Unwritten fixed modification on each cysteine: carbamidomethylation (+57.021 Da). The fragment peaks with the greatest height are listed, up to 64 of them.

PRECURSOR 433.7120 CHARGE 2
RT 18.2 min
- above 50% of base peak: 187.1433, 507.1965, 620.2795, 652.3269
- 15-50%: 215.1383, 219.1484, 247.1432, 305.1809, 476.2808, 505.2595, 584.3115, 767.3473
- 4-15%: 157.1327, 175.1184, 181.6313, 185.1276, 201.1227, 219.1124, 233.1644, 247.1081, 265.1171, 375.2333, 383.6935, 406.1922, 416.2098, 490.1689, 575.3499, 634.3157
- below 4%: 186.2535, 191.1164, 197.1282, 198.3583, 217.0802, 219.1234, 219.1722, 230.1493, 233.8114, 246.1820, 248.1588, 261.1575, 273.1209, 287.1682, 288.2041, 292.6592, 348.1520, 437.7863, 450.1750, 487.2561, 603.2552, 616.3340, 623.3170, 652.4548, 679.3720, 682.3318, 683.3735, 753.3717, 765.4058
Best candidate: VFIGCDR
P(correct): 0.99
Mods: only the fixed ones; Molecular formula: C37H59N11O11S; Matched intensity: 37%; Cleavages seen: 5 of 6; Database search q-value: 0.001; From protein: Ribonuclease T2-like (RNY1, Q02933); Precursor neutral mass: 865.409 Da
Labelled peaks:
- 175.1184: y1
- 219.1484: a2
- 247.1432: b2
- 273.1209: y2-NH3
- 450.1750: y3
- 490.1689: y4-NH3
- 507.1965: y4
- 603.2552: y5-NH3
- 620.2795: y5
- 767.3473: y6

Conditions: Sample organism: Saccharomyces cerevisiae. Digestion: trypsin. Data were collected with HCD fragmentation on Orbitrap Eclipse.